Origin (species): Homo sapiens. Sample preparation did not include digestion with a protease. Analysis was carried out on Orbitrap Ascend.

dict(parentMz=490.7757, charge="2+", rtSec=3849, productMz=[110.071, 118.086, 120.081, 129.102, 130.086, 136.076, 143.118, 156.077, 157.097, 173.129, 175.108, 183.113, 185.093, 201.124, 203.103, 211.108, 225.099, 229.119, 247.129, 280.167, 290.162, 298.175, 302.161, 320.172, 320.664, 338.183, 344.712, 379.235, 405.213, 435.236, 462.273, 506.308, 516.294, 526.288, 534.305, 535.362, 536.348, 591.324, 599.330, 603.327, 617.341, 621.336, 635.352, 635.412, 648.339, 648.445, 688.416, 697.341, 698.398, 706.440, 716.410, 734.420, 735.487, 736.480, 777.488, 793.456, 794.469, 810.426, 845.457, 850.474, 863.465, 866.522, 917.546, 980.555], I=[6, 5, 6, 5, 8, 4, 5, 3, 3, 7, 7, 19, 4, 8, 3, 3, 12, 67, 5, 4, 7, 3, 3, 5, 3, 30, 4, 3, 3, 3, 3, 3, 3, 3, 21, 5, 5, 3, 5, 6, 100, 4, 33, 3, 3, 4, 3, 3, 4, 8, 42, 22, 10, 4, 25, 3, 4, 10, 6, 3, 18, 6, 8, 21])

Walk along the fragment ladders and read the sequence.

The precursor ion (m/z 490.7757, charge 2+) has a neutral mass of 979.537 Da.

b ladder, read from the N-terminal end, beginning with a proton (1.007):
b2 225.099: +224.092 = possibly H + S
b3 338.183: +113.084 = L/I
b4 435.236: +97.053 = P
b5 534.305: +99.069 = V
b6 635.352: +101.047 = T
b7 734.420: +99.068 = V
b8 863.465: +129.045 = E
Mass difference, last b ion to MH+ minus H2O: 99.07 = V

The steps fix <224.092>LPVTVEV, where a mass stands for residues that they leave open. Mass does not tell L from I, so L stands for either.

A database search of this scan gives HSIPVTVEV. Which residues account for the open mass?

224.092 Da is HS, whose residues add up to 224.091.
The whole peptide comes to 979.534 Da, against 979.537 measured.

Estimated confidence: very high, 99%
Marked peaks: 118.09: y1, 247.13: y2, 225.10: b2, 338.18: b3, 435.24: b4, 534.31: b5, 635.35: b6, 734.42: b7, 863.47: b8, 229.12: y2-H2O, 320.17: b3-H2O, 516.29: b5-H2O, 617.34: b6-H2O, 716.41: b7-H2O, 845.46: b8-H2O, 506.31: a5, 173.13: internal-SI-CO, 183.11: internal-SI-H2O, 201.12: internal-SI, 280.17: internal-SIP-H2O, 298.18: internal-SIP, 526.29: internal-PVTVE, 110.07: imm. H